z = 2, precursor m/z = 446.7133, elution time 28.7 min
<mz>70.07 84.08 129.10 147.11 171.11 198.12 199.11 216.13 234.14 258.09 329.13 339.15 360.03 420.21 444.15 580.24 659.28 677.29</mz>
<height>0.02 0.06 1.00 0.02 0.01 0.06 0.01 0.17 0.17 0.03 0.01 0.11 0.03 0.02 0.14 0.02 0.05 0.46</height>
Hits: {"SKPC[Carbamidomethyl]ADSK": 0.99}
Monoisotopic mass: 891.4120 Da
Bonds covered: 5 of 7
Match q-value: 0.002
Taxon: Pseudomonas putida
Precursor neutral mass: 891.412 Da
Specificity: one end was not made by the enzyme
Order taken from the database: S1-K2, A5-D6
Annotated peaks:
70.07,imm. P
84.08,imm. K-NH3
129.10,y1-H2O
147.11,y1
198.12,b2-H2O
199.11,b2-NH3
216.13,b2
234.14,y2
258.09,internal-PC[Carbamidomethyl]
329.13,internal-PC[Carbamidomethyl]A
339.15,y6 2+
420.21,y4
444.15,internal-PC[Carbamidomethyl]AD
580.24,y5
659.28,b6
677.29,y6

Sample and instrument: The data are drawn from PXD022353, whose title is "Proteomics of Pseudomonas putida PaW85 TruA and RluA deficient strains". Sample from Pseudomonas putida KT2440. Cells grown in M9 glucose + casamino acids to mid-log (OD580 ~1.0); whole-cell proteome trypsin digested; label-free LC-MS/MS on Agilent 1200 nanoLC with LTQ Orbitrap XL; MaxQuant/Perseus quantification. Sample conditions: strain: PaW85 (KT2440 isogenic); material: whole cells; genotype: wild type; medium: M9 glucose + casamino acids; time: mid-log phase. The digestion used trypsin. Instrument used: LTQ Orbitrap XL.